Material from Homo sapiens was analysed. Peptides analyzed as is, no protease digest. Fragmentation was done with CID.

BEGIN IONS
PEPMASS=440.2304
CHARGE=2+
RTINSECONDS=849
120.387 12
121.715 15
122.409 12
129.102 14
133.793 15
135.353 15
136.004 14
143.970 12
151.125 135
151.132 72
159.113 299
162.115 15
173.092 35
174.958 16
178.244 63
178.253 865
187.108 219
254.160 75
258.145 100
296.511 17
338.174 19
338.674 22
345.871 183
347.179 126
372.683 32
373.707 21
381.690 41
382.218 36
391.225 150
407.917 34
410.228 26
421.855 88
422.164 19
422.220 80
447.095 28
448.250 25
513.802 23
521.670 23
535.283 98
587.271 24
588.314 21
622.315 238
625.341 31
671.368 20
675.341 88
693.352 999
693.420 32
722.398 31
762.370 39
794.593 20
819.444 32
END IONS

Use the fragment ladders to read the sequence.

In neutral form, the 2+ precursor at m/z 440.2304 has a mass of 878.446 Da.

From the C-terminus, the y series, with water plus one proton (19.018) as its origin:
y(n) 448.250: +429.232 = a gap, not read here
y(n) 535.283: +87.033 = S
y(n) 622.315: +87.032 = S
y(n) 693.352: +71.037 = A
Going from the last y ion to the whole peptide (MH+): 186.10 = a gap (could be S + V, in either order)

b series (read from the N-terminus; start 1.007, a proton):
b2 187.108: +186.101 = a gap (could be S + V, in either order)
b3 258.145: +71.037 = A
b(n) 588.314: +330.169 = a gap, not read here
b(n) 675.341: +87.027 = S
b(n) 762.370: +87.029 = S
The gap from the last b ion to the whole peptide (MH+, less water) is 99.07, which corresponds to V

b 588.314 plus y 448.250 differs from the neutral mass plus two protons by 156.10 = R

Putting the steps together: [gap 186.101]ASSRSSV. This is not a full sequence.

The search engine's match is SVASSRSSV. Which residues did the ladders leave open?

Gap 186.101 -> SV (186.100)
The whole peptide comes to 878.446 Da, against 878.446 measured.

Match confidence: 99%
Explained peaks:
- 159.113: a2
- 187.108: b2
- 258.145: b3
- 338.174: b7²⁺
- 347.179: y7²⁺
- 372.683: b8-H2O²⁺
- 381.690: b8²⁺
- 448.250: y4
- 535.283: y5
- 588.314: b6
- 622.315: y6
- 675.341: b7
- 693.352: y7
- 762.370: b8